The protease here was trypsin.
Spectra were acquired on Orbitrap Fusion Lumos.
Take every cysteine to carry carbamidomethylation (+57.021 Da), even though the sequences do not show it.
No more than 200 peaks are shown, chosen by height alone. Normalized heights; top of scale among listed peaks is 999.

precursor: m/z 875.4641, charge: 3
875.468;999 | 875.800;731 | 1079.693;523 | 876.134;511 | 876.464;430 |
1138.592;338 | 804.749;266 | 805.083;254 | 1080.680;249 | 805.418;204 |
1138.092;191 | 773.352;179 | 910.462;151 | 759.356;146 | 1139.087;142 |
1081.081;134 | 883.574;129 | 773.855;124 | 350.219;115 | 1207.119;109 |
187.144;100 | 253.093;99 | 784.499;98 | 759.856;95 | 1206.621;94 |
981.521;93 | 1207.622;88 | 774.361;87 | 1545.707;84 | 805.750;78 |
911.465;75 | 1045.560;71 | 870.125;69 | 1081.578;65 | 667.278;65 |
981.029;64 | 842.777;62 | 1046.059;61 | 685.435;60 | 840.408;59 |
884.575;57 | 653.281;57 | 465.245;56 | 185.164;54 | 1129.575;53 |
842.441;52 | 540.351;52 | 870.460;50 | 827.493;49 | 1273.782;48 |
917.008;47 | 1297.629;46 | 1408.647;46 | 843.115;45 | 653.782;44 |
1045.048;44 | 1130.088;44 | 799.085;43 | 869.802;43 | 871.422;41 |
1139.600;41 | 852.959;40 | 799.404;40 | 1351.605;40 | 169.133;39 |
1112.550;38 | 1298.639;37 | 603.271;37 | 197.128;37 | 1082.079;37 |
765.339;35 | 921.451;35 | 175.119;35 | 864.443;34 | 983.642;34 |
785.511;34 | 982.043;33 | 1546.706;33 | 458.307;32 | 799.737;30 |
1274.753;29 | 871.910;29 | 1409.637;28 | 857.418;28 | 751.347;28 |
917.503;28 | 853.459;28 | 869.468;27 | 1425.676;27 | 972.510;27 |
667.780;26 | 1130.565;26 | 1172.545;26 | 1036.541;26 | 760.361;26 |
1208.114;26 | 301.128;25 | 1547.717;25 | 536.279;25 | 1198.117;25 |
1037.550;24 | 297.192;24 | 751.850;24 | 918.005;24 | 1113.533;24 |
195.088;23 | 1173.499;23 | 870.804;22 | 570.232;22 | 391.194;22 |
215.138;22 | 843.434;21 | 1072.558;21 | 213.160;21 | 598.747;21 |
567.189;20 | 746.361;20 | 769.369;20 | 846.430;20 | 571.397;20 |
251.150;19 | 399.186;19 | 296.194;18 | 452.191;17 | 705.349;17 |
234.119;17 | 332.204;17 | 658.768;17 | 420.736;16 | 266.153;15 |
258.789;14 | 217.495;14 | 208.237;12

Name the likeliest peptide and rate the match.
VLHDAQQQCRDGHPVVVNILIGR
ID confidence: confident, 99%
Next best: n/a

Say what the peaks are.
169.133 → int(PV-28)
175.119 → y1
185.164 → a2
195.088 → int(GH)
197.128 → int(PV)
213.160 → b2
251.150 → int(LH)
253.093 → int(HD)
296.194 → int(PVV)
332.204 → b3-18
350.219 → b3
452.191 → int(HDAQ)
458.307 → y4
465.245 → b4
536.279 → b5
540.351 → y10^2
571.397 → y5
685.435 → y6
773.352 → b13^2
773.855 → b13^2 M+1
774.361 → b13^2 M+2
784.499 → y7
804.749 → y21^3
805.083 → y21^3 M+1
805.418 → y21^3 M+2
805.750 → y21^3 M+3
842.441 → y22^3
842.777 → y22^3 M+1
843.115 → y22^3 M+2
852.959 → y15^2
853.459 → y15^2 M+1
869.468 → precursor-18^3
869.802 → precursor-18^3 M+1
871.422 → b15^2
875.468 → precursor^3
875.800 → precursor^3 M+1
876.134 → precursor^3 M+2
876.464 → precursor^3 M+3
883.574 → y8
884.575 → y8 M+1
917.008 → y16^2
917.503 → y16^2 M+1
918.005 → y16^2 M+2
972.510 → y17-17^2
981.029 → y17^2
1036.541 → y18-17^2
1045.048 → y18^2
1079.693 → y10
1129.575 → y20-17^2
1138.092 → y20^2
1138.592 → y20^2 M+1
1139.087 → y20^2 M+2
1198.117 → y21-17^2
1206.621 → y21^2
1207.119 → y21^2 M+1
1207.622 → y21^2 M+2
1208.114 → y21^2 M+3
1273.782 → y12
1351.605 → b11
1408.647 → b12
1545.707 → b13
1546.706 → b13 M+1
1547.717 → b13 M+2